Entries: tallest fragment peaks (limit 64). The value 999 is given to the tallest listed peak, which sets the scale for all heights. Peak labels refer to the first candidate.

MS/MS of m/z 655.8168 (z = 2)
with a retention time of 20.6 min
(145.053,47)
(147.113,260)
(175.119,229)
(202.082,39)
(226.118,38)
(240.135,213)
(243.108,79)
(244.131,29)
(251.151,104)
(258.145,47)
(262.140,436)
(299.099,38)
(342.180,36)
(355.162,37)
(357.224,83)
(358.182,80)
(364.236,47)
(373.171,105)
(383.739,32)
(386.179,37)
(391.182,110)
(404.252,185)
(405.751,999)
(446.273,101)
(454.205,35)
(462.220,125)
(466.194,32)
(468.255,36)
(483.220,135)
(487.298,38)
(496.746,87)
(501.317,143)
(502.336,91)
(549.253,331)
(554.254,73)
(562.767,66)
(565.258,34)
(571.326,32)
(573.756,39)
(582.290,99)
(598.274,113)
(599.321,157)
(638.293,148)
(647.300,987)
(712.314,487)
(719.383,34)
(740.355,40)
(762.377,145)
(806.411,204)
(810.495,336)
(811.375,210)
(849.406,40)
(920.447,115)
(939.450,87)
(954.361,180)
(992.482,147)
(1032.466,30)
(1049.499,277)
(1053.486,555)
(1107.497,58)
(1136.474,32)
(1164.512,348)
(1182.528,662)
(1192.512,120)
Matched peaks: 147.113 y1; 262.140 y2; 391.182 y3; 462.220 y4; 549.253 y5; 712.314 y6; 939.450 y8; 1053.486 y9; 1182.528 y10; 258.145 b2; 599.321 b5; 762.377 b6; 849.406 b7; 920.447 b8; 1049.499 b9; 1164.512 b10; 244.131 y2-H2O; 373.171 y3-H2O; 240.135 b2-H2O; 355.162 b3-NH3; 483.220 b4-NH3; 582.290 b5-NH3; 1032.466 b9-NH3; 573.756 b10-H2O 2+; 647.300 precursor-NH3 2+; 243.108 internal NQ; 342.180 internal NQV
Matches: {"KENQVYSAEDK": "confident"}
Modified residues: none
Theoretical neutral mass: 1309.6150 Da
Error: +3.1 ppm
Explained intensity: 58%
Bond coverage: 9 of 10
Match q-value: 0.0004
Neutral mass: 1309.619 Da

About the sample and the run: The sample derives from Arabidopsis thaliana. The proteins were cleaved with trypsin.